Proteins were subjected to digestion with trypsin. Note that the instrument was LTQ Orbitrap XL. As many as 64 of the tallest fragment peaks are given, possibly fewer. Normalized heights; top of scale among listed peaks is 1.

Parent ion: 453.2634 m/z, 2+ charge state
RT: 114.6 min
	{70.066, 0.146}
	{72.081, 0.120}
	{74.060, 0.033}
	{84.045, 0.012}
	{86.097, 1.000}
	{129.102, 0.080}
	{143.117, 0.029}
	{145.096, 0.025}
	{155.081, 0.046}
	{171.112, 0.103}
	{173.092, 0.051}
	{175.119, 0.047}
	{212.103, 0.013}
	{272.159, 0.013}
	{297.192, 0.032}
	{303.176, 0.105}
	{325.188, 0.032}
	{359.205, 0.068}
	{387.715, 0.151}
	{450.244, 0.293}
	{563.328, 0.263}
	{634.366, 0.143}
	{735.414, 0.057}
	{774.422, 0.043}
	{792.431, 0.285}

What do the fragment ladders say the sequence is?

Precursor (2+) at m/z 453.2634: neutral mass 904.512 Da.

Take water plus a proton (19.018) as the start and read the y series from the C-terminus:
y1 175.119: +156.101 = R
y ion 303.176: +128.057 = possibly Q, or A + G
y ion 450.244: +147.068 = F
y ion 563.328: +113.084 = L/I
y ion 634.366: +71.038 = A
y ion 735.414: +101.048 = T
y ion 792.431: +57.017 = G
From the final y ion to the whole peptide (MH+): 113.09 = L/I

For the b series, read from the N-terminus and start from a proton (1.007):
b2 171.112: +170.105 = possibly A + V, or G + L/I
b3 272.159: +101.047 = T

From these steps alone: LGTALF<128.057>R. L = Leu or Ile.

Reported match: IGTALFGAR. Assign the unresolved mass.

GA accounts for the 128.057 gap (calc. 128.059).
Peptide mass: 904.513 Da (calculated).

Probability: 99%
Labelled peaks:
175.12	y1
303.18	y3
450.24	y4
563.33	y5
634.37	y6
735.41	y7
792.43	y8
171.11	b2
272.16	b3
359.21	y7-H2O^2
774.42	y8-H2O
387.72	y8-H2O^2
325.19	b4-H2O
143.12	a2
145.10	int(TA-CO)
155.08	int(TA-H2O)
173.09	int(TA)
74.06	imm. T
86.10	imm. L/I